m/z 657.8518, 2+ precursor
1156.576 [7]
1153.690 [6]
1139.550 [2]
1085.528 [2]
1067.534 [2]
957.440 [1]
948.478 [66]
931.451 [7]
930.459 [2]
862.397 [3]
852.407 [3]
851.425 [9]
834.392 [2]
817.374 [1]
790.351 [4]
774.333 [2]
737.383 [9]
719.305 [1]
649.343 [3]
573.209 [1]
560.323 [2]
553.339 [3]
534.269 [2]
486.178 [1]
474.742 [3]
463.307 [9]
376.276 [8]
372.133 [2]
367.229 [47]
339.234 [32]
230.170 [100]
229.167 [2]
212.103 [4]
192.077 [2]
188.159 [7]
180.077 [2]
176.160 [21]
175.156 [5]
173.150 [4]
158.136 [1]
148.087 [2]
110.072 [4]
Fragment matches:
* 376.276 = y1 +K[TMT6plex]
* 463.307 = y2 +S
* 737.383 = y4 +C[Carbamidomethyl]N
* 851.425 = y5 +N
* 948.478 = y6 +P
* 474.742 = y6^2
* 367.229 = b1 +[TMT6plex]-H
* 930.459 = y6-H2O
* 931.451 = y6-NH3
* 834.392 = b5-H2O
* 339.234 = a1
* 649.343 = precursor-NH3^2
* 212.103 = int(PN)
* 372.133 = int(PNC[Carbamidomethyl])
* 486.178 = int(PNC[Carbamidomethyl]N)
* 573.209 = int(PNC[Carbamidomethyl]NS)
* 110.072 = imm H
* 230.170 = cleaved tag
Leading candidate: [TMT6plex]-HPNC[Carbamidomethyl]NSK[TMT6plex]
Confidence: 99%
Formula: C49[13C]8H93N15[15N]2O16S; Share of listed intensity explained: 78%; Bonds covered: 5 of 6; Source protein: Polypeptide N-acetylgalactosaminyltransferase 10 (GALNT10, Q86SR1); Residues: 132-138; Organism: Homo sapiens; Observed mass: 1313.689 Da

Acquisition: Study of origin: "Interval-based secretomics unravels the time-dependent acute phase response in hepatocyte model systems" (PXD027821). The sample was sourced from Homo sapiens. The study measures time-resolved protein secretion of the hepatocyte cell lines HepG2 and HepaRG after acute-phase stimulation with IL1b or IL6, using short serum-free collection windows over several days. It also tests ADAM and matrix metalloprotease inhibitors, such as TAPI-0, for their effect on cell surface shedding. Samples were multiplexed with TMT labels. Sample details: material: secretome (cell culture supernatant). The digestion used trypsin. Analysis was carried out on Q Exactive.